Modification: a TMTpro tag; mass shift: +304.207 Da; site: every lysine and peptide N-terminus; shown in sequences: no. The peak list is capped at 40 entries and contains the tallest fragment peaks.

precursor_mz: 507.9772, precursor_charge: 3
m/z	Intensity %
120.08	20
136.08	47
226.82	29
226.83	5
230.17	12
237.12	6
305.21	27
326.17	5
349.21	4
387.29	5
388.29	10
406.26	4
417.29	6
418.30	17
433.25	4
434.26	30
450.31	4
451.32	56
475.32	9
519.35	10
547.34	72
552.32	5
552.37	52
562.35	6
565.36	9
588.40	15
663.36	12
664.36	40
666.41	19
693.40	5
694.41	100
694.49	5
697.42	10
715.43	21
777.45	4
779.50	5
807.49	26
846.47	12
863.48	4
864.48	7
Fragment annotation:
ion	m/z
y1	451.32
y2	552.37
y3	715.43
b1	434.26
b2	547.34
b3	694.41
b4	807.49
y3-H2O	697.42
y3-H2O(2+)	349.21
a1	406.26
a2	519.35
a3	666.41
a4	779.50
Imm-F	120.08
Imm-Y	136.08
cleaved tag	305.21
Proposed peptide: ELFIYTK
How sure: 99%
Molecular formula: C61[13C]14H118N10[15N]4O18
Calculated mass: 1520.9100 Da
Intensity explained: 68%
Species: Bdellovibrio bacteriovorus
Stretches of unproven order: none

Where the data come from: Biological source: Bdellovibrio bacteriovorus HD100. Sample details: strain: HD100 and K-12 MG1655; material: cell pellet; genotype: wild type; medium: Ca/HEPES buffer. The proteins were cleaved with trypsin. These spectra were measured on Orbitrap Fusion Lumos.